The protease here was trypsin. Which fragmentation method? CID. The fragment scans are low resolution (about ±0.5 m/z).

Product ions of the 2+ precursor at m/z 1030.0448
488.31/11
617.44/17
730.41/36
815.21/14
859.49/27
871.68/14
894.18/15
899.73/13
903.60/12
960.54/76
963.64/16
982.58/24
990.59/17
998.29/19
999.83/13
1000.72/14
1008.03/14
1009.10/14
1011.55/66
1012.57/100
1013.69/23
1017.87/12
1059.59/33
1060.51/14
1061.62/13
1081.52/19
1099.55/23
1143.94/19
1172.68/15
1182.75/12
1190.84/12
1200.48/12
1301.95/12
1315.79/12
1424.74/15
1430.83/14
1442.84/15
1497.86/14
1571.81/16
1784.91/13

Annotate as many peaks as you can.
488.31 is y4+; 617.44 is y5+; 730.41 is y6+; 859.49 is y7+; 960.54 is y8+; 1059.59 is y9+; 1172.68 is y10+; 1430.83 is y12+; 1099.55 is b10+; 1442.84 is b13+; 1571.81 is b14+; 1784.91 is b16+; 871.68 is y15-H2O++; 982.58 is b9-H2O+; 1081.52 is b10-H2O+; 1182.75 is b11-H2O+; 1424.74 is b13-H2O+; 1060.51 is y9+ iso1

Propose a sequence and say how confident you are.
VTVLTDEELVTEIENVQK 99%

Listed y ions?
y4, y5, y6, y7, y8, y9, y10 and y12.

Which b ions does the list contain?
b10, b13, b14 and b16.

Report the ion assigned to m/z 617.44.
Identity of m/z 617.44: y5+ - the last 5 residues (ENVQK), charge 1+.